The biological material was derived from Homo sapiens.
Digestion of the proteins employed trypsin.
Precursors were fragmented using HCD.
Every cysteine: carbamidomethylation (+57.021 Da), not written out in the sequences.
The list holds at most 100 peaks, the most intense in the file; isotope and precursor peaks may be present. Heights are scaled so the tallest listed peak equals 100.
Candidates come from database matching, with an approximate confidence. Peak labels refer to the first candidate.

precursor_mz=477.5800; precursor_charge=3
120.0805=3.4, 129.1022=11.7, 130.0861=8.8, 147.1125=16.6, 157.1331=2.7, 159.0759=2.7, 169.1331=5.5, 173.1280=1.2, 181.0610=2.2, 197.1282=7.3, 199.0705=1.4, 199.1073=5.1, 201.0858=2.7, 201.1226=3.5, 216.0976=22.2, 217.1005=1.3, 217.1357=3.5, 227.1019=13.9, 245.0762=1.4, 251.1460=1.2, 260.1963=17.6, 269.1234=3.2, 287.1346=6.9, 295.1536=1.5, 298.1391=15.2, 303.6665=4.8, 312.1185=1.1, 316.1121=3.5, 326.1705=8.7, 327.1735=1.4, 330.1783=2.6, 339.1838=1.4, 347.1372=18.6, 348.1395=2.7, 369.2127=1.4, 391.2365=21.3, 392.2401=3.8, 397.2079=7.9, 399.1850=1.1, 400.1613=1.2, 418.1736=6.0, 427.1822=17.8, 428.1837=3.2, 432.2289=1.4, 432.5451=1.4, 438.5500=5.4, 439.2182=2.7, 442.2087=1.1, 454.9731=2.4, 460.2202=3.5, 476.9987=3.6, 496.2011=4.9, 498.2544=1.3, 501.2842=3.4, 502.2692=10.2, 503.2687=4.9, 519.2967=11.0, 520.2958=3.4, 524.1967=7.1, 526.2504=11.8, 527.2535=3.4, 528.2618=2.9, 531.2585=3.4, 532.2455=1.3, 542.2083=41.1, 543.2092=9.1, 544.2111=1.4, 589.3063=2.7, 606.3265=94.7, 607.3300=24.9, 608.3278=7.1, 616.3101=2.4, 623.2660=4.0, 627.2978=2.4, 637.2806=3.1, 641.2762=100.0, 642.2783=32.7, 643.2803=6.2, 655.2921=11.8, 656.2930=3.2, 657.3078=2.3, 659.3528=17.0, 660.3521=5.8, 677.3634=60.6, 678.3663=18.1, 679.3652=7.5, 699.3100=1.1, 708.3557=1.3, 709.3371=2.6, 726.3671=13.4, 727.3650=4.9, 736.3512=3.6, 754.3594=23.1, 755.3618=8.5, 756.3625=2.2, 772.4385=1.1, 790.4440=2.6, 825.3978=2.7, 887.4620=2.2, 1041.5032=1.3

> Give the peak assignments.
147.1125: y_1 +K; 260.1963: y_2 +L; 391.2365: y_3 +M; 519.2967: y_4 +Q; 606.3265: y_5 +S; 303.6665: y_5^2+; 677.3634: y_6 +A; 339.1838: y_6^2+; 790.4440: y_7 +L; 197.1282: b_2 +VP; 326.1705: b_3 +E; 397.2079: b_4 +A; 526.2504: b_5 +E; 641.2762: b_6 +D; 754.3594: b_7 +L; 825.3978: b_8 +A; 129.1022: y_1-18; 130.0861: y_1-17; 501.2842: y_4-18; 502.2692: y_4-17; 589.3063: y_5-17; 295.1536: y_5-17^2+; 659.3528: y_6-18; 330.1783: y_6-18^2+; 772.4385: y_7-18; 887.4620: y_8-18; 623.2660: b_6-18; 736.3512: b_7-18; 169.1331: a_2; 369.2127: a_4; 498.2544: a_5; 726.3671: a_7; 159.0759: AS internal; 199.1073: PE-28 internal; 201.0858: EA internal; 216.0976: SQ internal; 227.1019: PE internal; 245.0762: ED internal; 269.1234: ASQ-18 internal; 287.1346: ASQ internal; 298.1391: PEA internal; 316.1121: AED internal; 347.1372: SQM internal; 418.1736: ASQM internal; 427.1822: PEAE internal; 460.2202: SQML internal; 542.2083: PEAED internal; 655.2921: PEAEDL internal; 217.1005: SQ internal iso1; 327.1735: b_3 iso1; 348.1395: SQM internal iso1; 392.2401: y_3 iso1; 428.1837: PEAE internal iso1; 503.2687: y_4-17 iso1; 520.2958: y_4 iso1; 527.2535: b_5 iso1; 543.2092: PEAED internal iso1; 544.2111: PEAED internal iso2; 607.3300: y_5 iso1; 608.3278: y_5 iso2; 642.2783: b_6 iso1; 643.2803: b_6 iso2; 656.2930: PEAEDL internal iso1; 660.3521: y_6-18 iso1; 678.3663: y_6 iso1; 679.3652: y_6 iso2; 727.3650: a_7 iso1; 755.3618: b_7 iso1; 756.3625: b_7 iso2

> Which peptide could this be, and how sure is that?
VPEAEDLASQMLK, secure

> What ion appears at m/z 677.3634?
The ion at m/z 677.3634 is y_6, corresponding to the last 6 residues (ASQMLK), charge 1+.

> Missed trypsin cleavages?
The peptide contains none.

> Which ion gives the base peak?
The ion at m/z 641.2762 is b_6, corresponding to the first 6 residues (VPEAED), charge 1+.

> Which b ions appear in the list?
b2, b3, b4, b5, b6, b7 and b8.